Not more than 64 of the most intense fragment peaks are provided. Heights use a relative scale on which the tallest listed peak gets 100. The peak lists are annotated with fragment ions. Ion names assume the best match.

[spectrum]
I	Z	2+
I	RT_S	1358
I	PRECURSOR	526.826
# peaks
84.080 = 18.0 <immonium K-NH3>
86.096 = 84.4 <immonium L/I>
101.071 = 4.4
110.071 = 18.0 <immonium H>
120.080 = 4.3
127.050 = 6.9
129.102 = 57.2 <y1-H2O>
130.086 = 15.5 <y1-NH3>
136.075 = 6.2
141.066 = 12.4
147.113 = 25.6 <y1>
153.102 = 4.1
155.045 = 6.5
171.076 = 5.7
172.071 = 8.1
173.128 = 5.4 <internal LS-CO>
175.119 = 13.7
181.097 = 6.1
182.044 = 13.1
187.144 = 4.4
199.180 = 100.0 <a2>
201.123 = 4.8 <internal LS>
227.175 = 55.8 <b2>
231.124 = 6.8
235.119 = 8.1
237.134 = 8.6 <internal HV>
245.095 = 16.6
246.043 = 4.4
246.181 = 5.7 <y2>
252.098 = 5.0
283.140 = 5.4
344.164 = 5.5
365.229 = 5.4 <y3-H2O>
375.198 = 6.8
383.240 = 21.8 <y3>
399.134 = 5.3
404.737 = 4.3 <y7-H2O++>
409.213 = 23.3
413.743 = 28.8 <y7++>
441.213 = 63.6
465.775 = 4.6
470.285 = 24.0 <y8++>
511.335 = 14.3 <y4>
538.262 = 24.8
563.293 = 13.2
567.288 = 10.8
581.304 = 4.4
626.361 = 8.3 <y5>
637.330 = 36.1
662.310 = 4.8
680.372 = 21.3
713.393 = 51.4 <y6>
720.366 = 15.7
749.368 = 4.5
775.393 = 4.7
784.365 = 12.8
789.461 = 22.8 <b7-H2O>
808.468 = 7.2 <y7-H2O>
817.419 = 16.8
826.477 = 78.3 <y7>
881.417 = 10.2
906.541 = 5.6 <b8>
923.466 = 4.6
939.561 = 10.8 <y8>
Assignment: LLLSDKHVK
Confidence in the match: 0.99
Modified residues: none
Formula: C48H85N13O13
Calculated mass: 1051.6390 Da
Explained intensity: 61%
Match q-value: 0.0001
Species: Prevotella intermedia
Precursor neutral mass: 1051.637 Da
Residues whose order the peaks leave open: none
Probably mixed in: GNPM[+15.9949]VYAER, charge 2, m/z 526.74; its peaks: 172.071 [b2], 175.119 [y1], 375.198 [y3], 538.262 [y4], 637.330 [y5], 784.365 [y6], 881.417 [y7]

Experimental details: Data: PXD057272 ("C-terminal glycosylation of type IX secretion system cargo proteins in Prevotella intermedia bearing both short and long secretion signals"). In terms of species, the sample is from Prevotella intermedia ATCC 25611 = DSM 20706. Recorded for this sample: strain: ATCC 25611; medium: brain-heart infusion and tryptic soy broth with hemin, vitamin K and cysteine; time: 24 h growth. The enzyme used for digestion was trypsin. Instrument for these spectra: Orbitrap Fusion Lumos.